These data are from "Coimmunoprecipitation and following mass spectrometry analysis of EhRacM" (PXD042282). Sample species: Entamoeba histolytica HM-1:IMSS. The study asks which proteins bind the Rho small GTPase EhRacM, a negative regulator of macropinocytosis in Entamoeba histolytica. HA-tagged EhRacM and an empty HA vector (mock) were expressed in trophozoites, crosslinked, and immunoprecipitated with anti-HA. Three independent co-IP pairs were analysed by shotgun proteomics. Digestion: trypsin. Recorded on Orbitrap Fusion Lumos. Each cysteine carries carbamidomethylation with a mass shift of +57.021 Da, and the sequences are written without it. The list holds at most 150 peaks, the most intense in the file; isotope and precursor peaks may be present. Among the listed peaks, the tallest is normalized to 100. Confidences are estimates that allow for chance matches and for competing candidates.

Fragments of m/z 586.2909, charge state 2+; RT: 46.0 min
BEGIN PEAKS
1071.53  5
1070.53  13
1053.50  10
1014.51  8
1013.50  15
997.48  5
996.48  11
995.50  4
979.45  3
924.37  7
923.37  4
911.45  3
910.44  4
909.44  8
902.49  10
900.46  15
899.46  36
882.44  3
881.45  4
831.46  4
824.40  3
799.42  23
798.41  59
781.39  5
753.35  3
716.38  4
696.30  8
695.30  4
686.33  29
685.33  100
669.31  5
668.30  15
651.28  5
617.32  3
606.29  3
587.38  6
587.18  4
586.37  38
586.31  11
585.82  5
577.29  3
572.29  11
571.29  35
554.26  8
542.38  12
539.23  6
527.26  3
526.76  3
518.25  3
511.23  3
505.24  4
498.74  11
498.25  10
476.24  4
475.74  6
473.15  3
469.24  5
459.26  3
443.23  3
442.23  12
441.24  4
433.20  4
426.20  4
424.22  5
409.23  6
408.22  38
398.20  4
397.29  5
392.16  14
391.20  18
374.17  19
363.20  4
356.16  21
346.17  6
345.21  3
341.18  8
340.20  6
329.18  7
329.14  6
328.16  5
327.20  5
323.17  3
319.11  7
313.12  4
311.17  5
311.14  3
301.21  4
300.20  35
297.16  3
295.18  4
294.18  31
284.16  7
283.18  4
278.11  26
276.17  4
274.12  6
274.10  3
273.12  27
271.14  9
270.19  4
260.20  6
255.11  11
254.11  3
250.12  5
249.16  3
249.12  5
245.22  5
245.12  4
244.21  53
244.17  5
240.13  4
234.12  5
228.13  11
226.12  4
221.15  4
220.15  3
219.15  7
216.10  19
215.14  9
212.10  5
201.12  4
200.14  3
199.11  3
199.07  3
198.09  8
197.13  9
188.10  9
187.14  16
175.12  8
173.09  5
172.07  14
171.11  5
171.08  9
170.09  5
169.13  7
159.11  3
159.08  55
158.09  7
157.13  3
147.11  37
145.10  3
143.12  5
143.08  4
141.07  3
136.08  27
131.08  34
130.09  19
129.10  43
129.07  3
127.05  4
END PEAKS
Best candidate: TGNTINYNFK
Confidence in the match: 0.99
PTMs: none
Calculated mass: 1170.5669 Da
Precursor error: +0.3 ppm
Share of listed intensity explained: 64%
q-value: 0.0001
Source protein: Ribosomal protein L39, putative (EHI_044830, C4LTA2)
Location: 31-40
Organism: Entamoeba histolytica
Measured neutral mass: 1170.567 Da
Peak labels: y1-H2O+ at 129.10 | y1-NH3+ at 130.09 | a2+ at 131.08 | immonium Y at 136.08 | b2-H2O+ at 141.07 | y1+ at 147.11 | b2+ at 159.08 | internal-GN at 172.07 | internal-TI-CO at 187.14 | internal-NT-CO at 188.10 | internal-TI-H2O at 197.13 | internal-NT-H2O at 198.09 | internal-IN-CO at 200.14 | internal-TI at 215.14 | internal-NT at 216.10 | internal-IN at 228.13 | a3+ at 245.12 | internal-NY-CO at 250.12 | b3-H2O+ at 255.11 | b3+ at 273.12 | b3+ M+1 at 274.12 | y2-H2O+ at 276.17 | internal-NY at 278.11 | y2+ at 294.18 | y2+ M+1 at 295.18 | internal-NTI-H2O at 311.17 | internal-NTI at 329.18 | a4+ at 346.17 | b4-H2O+ at 356.16 | b4+ at 374.17 | y3-NH3+ at 391.20 | internal-NYN at 392.16 | y3+ at 408.22 | y3+ M+1 at 409.23 | b5-H2O+ at 469.24 | y8-H2O++ at 498.25 | y8-NH3++ at 498.74 | internal-INYN at 505.24 | y9-H2O++ at 526.76 | internal-NYNF at 539.23 | y4-NH3+ at 554.26 | y4+ at 571.29 | y4+ M+1 at 572.29 | p-H2O++ at 577.29 | y5+ at 685.33 | y5+ M+1 at 686.33 | y6-NH3+ at 781.39 | y6+ at 798.41 | y6+ M+1 at 799.42 | y7-H2O+ at 881.45 | y7-NH3+ at 882.44 | y7+ at 899.46 | y7+ M+1 at 900.46 | y8-H2O+ at 995.50 | y8-NH3+ at 996.48 | y8-NH3+ M+1 at 997.48 | y8+ at 1013.50 | y8+ M+1 at 1014.51 | y9-NH3+ at 1053.50 | y9+ at 1070.53 | y9+ M+1 at 1071.53